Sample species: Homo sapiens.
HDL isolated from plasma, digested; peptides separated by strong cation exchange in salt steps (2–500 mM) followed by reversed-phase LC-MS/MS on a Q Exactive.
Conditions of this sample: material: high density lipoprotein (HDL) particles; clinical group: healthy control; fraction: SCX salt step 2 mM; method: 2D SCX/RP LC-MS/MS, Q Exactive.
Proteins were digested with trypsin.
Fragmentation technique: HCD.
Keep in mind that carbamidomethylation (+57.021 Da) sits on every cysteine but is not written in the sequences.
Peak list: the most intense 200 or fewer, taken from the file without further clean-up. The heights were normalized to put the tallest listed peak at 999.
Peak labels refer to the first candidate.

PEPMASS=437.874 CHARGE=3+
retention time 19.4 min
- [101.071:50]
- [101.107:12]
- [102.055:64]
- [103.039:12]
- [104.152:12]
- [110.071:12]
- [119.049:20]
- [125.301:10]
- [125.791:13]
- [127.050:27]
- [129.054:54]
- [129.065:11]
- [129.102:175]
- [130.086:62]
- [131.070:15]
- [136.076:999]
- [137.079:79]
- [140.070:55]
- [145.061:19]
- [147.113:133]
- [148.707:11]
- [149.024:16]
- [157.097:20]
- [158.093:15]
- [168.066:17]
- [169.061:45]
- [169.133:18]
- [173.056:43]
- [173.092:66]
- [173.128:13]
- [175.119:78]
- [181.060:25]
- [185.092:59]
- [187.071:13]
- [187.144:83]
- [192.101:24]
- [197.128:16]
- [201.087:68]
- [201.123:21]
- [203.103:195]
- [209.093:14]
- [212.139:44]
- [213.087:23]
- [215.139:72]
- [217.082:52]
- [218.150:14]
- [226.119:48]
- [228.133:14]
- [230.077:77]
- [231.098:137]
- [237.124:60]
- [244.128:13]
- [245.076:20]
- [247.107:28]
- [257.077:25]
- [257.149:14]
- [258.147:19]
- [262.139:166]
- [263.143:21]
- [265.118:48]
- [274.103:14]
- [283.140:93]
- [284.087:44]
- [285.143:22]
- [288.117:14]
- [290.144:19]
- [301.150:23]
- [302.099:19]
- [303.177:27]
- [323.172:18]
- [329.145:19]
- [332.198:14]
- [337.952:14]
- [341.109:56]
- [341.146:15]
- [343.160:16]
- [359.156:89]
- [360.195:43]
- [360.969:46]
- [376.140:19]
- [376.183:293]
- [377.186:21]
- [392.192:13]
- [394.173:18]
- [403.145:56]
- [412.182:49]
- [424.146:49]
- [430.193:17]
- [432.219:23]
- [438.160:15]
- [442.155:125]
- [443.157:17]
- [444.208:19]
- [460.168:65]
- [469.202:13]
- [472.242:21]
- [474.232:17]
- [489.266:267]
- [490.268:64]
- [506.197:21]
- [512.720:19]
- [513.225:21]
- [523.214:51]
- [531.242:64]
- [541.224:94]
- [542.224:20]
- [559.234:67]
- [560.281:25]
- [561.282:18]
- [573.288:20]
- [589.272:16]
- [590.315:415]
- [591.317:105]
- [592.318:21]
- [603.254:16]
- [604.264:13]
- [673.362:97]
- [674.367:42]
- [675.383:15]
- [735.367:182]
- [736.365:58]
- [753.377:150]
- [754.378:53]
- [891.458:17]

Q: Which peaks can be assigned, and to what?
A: 147.113 (y(1)), 262.139 (y(2)), 376.183 (y(3)), 489.266 (y(4)), 590.315 (y(5)), 753.377 (y(6)), 231.098 (b(2)), 288.117 (b(3)), 403.145 (b(4)), 460.168 (b(5)), 559.234 (b(6)), 129.102 (y(1)-H2O), 130.086 (y(1)-NH3), 244.128 (y(2)-H2O), 359.156 (y(3)-NH3), 472.242 (y(4)-NH3), 573.288 (y(5)-NH3), 735.367 (y(6)-H2O), 891.458 (y(8)-H2O), 213.087 (b(2)-H2O), 442.155 (b(5)-H2O), 541.224 (b(6)-H2O), 203.103 (a(2)), 531.242 (a(6)), 145.061 (int. GD-CO), 157.097 (int. GV), 169.061 (int. EG-H2O), 173.056 (int. GD), 187.071 (int. EG), 187.144 (int. TL-CO), 197.128 (int. TL-H2O), 215.139 (int. TL), 228.133 (int. LN), 230.077 (int. ND), 237.124 (int. YT-CO), 247.107 (int. YT-H2O), 265.118 (int. YT), 284.087 (int. EGD-H2O), 302.099 (int. EGD), 329.145 (int. GDGV), 343.160 (int. LND), 444.208 (int. TLND), 101.107 (immonium K), 102.055 (immonium E), 136.076 (immonium Y), 137.079 (immonium Y iso1), 263.143 (y(2) iso1), 377.186 (y(3) iso1), 443.157 (b(5)-H2O iso1), 490.268 (y(4) iso1), 542.224 (b(6)-H2O iso1), 591.317 (y(5) iso1), 592.318 (y(5) iso2), 736.365 (y(6)-H2O iso1), 754.378 (y(6) iso1)

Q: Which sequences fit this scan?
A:
#1 TEGDGVYTLNDK - secure, 99%

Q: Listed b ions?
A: b2, b3, b4, b5 and b6.

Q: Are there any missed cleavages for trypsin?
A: No missed cleavages.

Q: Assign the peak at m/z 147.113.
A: Ion: y(1). m/z: 147.113. Corresponds to the last residue (K), charge 1+.